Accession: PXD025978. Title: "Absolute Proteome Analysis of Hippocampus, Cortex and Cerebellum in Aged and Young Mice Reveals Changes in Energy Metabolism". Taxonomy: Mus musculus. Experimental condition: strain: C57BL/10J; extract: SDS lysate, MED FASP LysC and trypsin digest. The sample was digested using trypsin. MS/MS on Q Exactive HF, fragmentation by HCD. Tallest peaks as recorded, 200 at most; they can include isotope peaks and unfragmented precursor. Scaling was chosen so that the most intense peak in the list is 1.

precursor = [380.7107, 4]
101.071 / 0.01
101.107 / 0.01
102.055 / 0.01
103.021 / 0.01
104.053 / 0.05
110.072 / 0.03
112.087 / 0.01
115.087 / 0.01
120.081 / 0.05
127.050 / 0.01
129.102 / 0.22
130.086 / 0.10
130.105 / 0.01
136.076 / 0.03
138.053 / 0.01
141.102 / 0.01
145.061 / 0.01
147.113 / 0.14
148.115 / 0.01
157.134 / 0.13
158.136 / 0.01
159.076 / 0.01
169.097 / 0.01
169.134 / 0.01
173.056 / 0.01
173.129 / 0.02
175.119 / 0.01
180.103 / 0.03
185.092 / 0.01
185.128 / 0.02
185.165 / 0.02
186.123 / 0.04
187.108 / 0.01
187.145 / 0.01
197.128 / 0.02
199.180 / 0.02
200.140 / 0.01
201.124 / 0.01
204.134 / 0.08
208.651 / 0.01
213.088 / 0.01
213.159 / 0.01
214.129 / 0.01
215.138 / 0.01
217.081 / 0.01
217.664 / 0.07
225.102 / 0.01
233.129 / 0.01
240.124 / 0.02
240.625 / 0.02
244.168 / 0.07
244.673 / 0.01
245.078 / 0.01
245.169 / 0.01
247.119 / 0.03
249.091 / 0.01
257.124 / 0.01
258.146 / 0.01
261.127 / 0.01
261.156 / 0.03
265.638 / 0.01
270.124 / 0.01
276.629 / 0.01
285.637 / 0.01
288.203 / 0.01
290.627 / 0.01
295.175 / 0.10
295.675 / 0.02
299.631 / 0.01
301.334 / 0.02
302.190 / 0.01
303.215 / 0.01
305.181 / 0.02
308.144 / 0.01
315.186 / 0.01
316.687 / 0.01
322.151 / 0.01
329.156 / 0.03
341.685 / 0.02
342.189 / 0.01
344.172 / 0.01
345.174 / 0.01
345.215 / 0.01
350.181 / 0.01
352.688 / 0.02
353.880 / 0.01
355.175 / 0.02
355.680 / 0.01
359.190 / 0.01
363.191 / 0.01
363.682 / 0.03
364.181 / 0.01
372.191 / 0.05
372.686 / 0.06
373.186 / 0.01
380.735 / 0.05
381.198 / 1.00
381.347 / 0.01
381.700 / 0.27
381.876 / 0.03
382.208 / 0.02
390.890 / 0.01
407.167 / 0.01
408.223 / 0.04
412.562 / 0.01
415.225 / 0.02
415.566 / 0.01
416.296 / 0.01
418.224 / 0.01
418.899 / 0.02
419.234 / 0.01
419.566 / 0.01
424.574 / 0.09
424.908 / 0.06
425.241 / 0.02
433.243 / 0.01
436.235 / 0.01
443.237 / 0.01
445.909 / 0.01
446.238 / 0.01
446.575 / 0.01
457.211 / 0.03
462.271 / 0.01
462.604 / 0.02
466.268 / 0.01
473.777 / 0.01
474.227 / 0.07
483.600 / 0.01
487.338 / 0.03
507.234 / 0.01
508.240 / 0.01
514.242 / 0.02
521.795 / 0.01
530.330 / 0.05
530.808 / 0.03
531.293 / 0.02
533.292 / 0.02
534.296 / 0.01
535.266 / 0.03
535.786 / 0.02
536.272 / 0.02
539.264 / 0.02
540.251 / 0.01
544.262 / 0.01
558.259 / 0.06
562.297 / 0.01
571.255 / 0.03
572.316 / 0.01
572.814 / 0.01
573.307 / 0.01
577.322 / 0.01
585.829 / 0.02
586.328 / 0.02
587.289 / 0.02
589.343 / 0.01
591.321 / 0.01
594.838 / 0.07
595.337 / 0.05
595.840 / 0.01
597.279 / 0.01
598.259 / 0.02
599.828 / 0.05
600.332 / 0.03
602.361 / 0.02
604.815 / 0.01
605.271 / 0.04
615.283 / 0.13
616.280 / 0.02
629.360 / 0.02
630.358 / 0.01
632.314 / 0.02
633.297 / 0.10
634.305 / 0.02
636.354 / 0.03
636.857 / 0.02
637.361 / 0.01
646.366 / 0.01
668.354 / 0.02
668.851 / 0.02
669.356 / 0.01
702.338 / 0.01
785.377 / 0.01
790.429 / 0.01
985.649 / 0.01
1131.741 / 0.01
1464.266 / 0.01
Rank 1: ALM(ox)ELRSTDALRK [firm, 99%]
Calculated monoisotopic mass: 1518.8188 Da
Cleavages seen: 11 of 12
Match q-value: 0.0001
From protein: Plasma membrane calcium-transporting ATPase 1 (Atp2b1, G5E829)
Location: 36-48
Protein's organism: Mus musculus
Order not shown by the fragments: S7-T8
Fragment ions: 101.107 imm K, 102.055 imm E, 104.053 imm M, 112.087 imm R-NH3, 129.102 y1-H2O, 130.086 y1-NH3, 130.105 y1-H2O M+1, 147.113 y1, 148.115 y1 M+1, 157.134 a2, 158.136 a2 M+1, 185.128 b2, 200.140 y3-NH3 2+, 208.651 y3 2+, 244.168 y4 2+, 244.673 y4 2+ M+1, 303.215 y2, 353.880 y9 3+, 416.296 y3, 445.909 y11 3+, 473.777 y8 2+, 483.600 y12 3+, 487.338 y4, 521.795 y9-NH3 2+, 544.262 b10-NH3 2+, 585.829 y10-H2O 2+, 586.328 y10-NH3 2+, 594.838 y10 2+, 595.337 y10 2+ M+1, 595.840 y10 2+ M+2, 602.361 y5, 636.354 y11-CH4SO 2+, 636.857 y11-CH4SO 2+ M+1, 637.361 y11-CH4SO 2+ M+2, 668.354 y11 2+, 668.851 y11 2+ M+1, 669.356 y11 2+ M+2, 790.429 y7